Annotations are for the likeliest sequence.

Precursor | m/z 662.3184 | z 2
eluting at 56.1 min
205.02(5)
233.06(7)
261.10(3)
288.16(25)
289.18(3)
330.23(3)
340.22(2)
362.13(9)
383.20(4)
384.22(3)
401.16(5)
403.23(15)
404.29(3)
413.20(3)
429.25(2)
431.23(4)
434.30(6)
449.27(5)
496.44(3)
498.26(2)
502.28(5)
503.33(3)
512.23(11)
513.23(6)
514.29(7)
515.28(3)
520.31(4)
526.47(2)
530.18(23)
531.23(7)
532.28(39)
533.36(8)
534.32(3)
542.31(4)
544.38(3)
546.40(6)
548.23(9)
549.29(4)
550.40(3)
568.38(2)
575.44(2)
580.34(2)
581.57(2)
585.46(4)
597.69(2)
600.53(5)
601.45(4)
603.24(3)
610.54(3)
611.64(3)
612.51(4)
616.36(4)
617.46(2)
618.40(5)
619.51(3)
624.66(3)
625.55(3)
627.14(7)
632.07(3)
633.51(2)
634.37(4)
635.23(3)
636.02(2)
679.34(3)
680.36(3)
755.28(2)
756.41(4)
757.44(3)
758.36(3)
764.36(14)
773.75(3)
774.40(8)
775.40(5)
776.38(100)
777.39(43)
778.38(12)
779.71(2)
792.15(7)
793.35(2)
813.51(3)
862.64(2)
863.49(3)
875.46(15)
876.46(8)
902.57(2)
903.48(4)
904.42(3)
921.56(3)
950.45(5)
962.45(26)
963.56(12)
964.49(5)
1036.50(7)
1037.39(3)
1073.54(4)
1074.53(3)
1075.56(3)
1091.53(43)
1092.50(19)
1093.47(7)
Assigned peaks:
205.02 a2
233.06 b2
288.16 y2
362.13 b3
403.23 y3
404.29 y3+i
431.23 b4-H2O
514.29 y4-H2O
530.18 b5-H2O
531.23 b5-H2O+i
532.28 y4
533.36 y4+i
548.23 b5
549.29 b5+i
679.34 b6
758.36 y6-H2O
764.36 a7
774.40 b7-H2O
775.40 b7-H2O+i
776.38 y6
777.39 y6+i
875.46 y7
876.46 y7+i
903.48 b8-H2O
962.45 y8
963.56 y8+i
1036.50 b9
1037.39 b9+i
1073.54 y9-H2O
1091.53 y9
1092.50 y9+i
Interpretation: TMESVMLEDLR
Conf.: secure, 99%
Alternative assignments: n/a
Modified residues: none; Precursor error: +0.9 ppm; Explained intensity: 66%; Cleavages seen: 8 of 10; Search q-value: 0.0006; Precursor neutral mass: 1322.622 Da; Residues whose order the peaks leave open: T1-M2, L10-R11

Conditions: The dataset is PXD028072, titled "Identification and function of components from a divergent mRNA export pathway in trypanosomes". Material from Trypanosoma cruzi Dm28c was analysed. Conditions of this sample: strain: Dm28c; treatment: pull-down bait TcSub2. Digest: trypsin. Instrument of acquisition: LTQ Orbitrap XL ETD. Fragment masses are of low resolution, good to about 0.5 m/z.